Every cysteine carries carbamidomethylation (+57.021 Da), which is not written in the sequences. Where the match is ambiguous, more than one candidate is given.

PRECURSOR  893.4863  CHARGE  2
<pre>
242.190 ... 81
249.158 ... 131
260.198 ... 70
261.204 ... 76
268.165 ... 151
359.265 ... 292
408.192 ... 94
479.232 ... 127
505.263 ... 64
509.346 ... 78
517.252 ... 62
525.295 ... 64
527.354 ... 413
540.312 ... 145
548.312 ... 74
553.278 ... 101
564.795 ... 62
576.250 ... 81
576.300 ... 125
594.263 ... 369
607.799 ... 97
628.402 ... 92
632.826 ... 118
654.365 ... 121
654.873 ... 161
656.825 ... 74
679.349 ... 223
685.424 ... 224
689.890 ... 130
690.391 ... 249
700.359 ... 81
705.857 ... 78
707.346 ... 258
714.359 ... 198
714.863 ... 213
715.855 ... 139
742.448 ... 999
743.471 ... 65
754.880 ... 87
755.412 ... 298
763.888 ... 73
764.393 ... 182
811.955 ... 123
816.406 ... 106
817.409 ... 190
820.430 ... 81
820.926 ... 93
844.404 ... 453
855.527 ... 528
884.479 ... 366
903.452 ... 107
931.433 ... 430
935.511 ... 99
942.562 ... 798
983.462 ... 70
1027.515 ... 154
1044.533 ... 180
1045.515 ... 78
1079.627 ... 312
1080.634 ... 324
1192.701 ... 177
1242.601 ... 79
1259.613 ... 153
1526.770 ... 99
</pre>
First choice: YLMADLHSIGGTPAVLK (confidence 99%)
Elemental formula: C81H132N20O23S
Theoretical neutral mass: 1784.9495 Da
Precursor error: +4.8 ppm
Share of listed intensity explained: 78%
Cleavages seen: 15 of 16
Measured neutral mass: 1784.958 Da
Identified fragments: 742.448: y8, 942.562: y10, 855.527: y9, 844.404: b7, 931.433: b8, 527.354: y5, 594.263: b5, 884.479: p-H2O^2, 1080.634: y11 isotope, 1079.627: y11, 755.412: y15^2, 359.265: y3, 707.346: b6, 685.424: y7, 679.349: a6, 714.863: b14^2 isotope, 714.359: b14^2, 1044.533: b9, 1192.701: y12, 654.873: y13^2 isotope, 1259.613: b12, 268.165: int. PAV, 540.312: y11^2, 249.158: a2, 689.890: y14^2, 479.232: b4, 811.955: y16^2, 654.365: y13^2, 816.406: a7, 1526.770: b15, 408.192: b3, 820.926: b16^2 isotope, 628.402: y6, 754.880: b15-H2O^2, 576.250: b5-H2O, 820.430: b16^2, 763.888: b15^2, 260.198: y2

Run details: The sample was obtained from Adineta vaga. Experimental condition: material: whole animal soluble protein extract. Digestion of the proteins employed trypsin. Analysis was carried out on timsTOF Pro.